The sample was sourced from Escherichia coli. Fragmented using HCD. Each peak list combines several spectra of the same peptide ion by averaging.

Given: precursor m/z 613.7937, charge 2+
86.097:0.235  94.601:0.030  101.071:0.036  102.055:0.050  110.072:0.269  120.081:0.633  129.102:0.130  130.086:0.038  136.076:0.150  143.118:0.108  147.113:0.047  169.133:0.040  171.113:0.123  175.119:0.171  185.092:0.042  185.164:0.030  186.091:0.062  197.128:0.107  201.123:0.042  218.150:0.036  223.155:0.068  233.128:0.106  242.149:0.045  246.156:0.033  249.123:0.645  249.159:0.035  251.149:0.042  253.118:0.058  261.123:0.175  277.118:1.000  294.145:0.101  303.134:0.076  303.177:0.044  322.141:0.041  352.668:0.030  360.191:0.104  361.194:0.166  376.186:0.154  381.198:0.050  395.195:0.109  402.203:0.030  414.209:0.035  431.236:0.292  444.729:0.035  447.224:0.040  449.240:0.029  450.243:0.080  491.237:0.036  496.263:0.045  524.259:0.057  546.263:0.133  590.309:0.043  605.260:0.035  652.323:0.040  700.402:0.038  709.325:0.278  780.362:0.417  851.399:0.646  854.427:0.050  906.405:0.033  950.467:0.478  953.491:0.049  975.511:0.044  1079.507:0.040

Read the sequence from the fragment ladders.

The precursor sits at m/z 613.7937 with charge 2+, so the neutral mass is 1225.573 Da.

y series, reading in from the C-terminus, initial value water plus a proton (19.018):
y1 175.119: +156.101 = R
y2 246.156: +71.037 = A
y3 303.177: +57.021 = G
y4 431.236: +128.059 = Q
y5 546.263: +115.027 = D
y6 709.325: +163.062 = Y
y7 780.362: +71.037 = A
y8 851.399: +71.037 = A
y9 950.467: +99.068 = V
y10 1079.507: +129.040 = E
Mass difference, last y ion to MH+: 147.07 = F

b series, N-terminal residue first, counted from a proton (1.007):
b2 277.118: +276.111 = a gap consistent with E + F
b3 376.186: +99.068 = V
b4 447.224: +71.038 = A

The spectrum matches FEVAAYDQGAR, whose calculated mass is 1225.573 Da.

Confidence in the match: 99%
Peaks accounted for: [(101.071, "immonium Q"), (102.055, "immonium E"), (120.081, "immonium F"), (136.076, "immonium Y"), (143.118, "int. VA-CO"), (171.113, "int. VA"), (175.119, "y(1)"), (186.091, "int. QG"), (242.149, "int. VAA"), (246.156, "y(2)"), (249.123, "a(2)"), (277.118, "b(2)"), (303.177, "y(3)"), (376.186, "b(3)"), (414.209, "y(4)-NH3"), (431.236, "y(4)"), (447.224, "b(4)"), (546.263, "y(5)"), (709.325, "y(6)"), (780.362, "y(7)"), (851.399, "y(8)"), (906.405, "b(8)-H2O"), (950.467, "y(9)"), (1079.507, "y(10)")]